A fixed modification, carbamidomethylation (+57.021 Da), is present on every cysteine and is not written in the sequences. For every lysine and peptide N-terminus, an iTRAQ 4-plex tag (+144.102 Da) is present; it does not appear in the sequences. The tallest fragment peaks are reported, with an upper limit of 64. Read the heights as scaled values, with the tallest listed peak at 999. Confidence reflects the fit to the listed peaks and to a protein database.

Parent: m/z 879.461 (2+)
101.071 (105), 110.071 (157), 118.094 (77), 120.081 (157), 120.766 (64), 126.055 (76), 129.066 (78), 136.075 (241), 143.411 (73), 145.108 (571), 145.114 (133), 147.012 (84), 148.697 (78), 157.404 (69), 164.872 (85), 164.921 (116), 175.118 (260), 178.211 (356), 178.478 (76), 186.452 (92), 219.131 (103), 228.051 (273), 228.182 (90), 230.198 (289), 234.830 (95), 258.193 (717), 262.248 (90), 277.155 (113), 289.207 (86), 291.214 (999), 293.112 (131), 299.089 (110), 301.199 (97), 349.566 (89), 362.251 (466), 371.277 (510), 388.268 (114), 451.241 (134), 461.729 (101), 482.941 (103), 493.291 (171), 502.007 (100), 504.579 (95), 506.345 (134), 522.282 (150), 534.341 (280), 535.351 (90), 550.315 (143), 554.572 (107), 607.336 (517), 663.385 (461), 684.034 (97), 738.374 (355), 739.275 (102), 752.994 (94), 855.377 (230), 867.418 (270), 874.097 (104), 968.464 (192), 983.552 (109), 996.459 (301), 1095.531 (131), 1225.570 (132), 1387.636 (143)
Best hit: LIYEVEEMGGMAK (90%)
Mods: only the fixed ones; Formula: C72[13C]6H128N16[15N]2O23S2; Share of listed intensity explained: 57%; Backbone bonds with an ion: 12 of 12; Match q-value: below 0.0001; Protein: Methylmalonyl-CoA mutase, mitochondrial (Mmut, P16332); Residues: 443-455; Taxon: Mus musculus; Residues the ladder does not order: none
Fragment ions:
101.071 105 unassigned
110.071 157 unassigned
118.094 77 unassigned
120.081 157 unassigned
120.766 64 unassigned
126.055 76 unassigned
129.066 78 unassigned
136.075 241 imm(Y)
143.411 73 unassigned
145.108 571 tag ion
145.114 133 unassigned
147.012 84 unassigned
148.697 78 unassigned
157.404 69 unassigned
164.872 85 unassigned
164.921 116 unassigned
175.118 260 unassigned
178.211 356 unassigned
178.478 76 unassigned
186.452 92 unassigned
219.131 103 unassigned
228.051 273 unassigned
228.182 90 unassigned
230.198 289 a1+
234.830 95 unassigned
258.193 717 b1+
262.248 90 unassigned
277.155 113 internal IY
289.207 86 unassigned
291.214 999 y1+
293.112 131 internal YE
299.089 110 unassigned
301.199 97 unassigned
349.566 89 unassigned
362.251 466 y2+
371.277 510 b2+
388.268 114 unassigned
451.241 134 unassigned
461.729 101 unassigned
482.941 103 unassigned
493.291 171 y3+
502.007 100 unassigned
504.579 95 unassigned
506.345 134 a3+
522.282 150 unassigned
534.341 280 b3+
535.351 90 unassigned
550.315 143 y4+
554.572 107 unassigned
607.336 517 y5+
663.385 461 b4+
684.034 97 unassigned
738.374 355 y6+
739.275 102 unassigned
752.994 94 unassigned
855.377 230 unassigned
867.418 270 y7+
874.097 104 unassigned
968.464 192 unassigned
983.552 109 unassigned
996.459 301 y8+
1095.531 131 y9+
1225.570 132 unassigned
1387.636 143 y11+

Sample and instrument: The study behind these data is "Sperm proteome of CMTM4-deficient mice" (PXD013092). Sampled organism(s): Mus musculus. The sample: material: sperm; itraq mix: Cmtm4 knockout and wild type. Proteins were cut into peptides with trypsin. Instrument of acquisition: Q Exactive.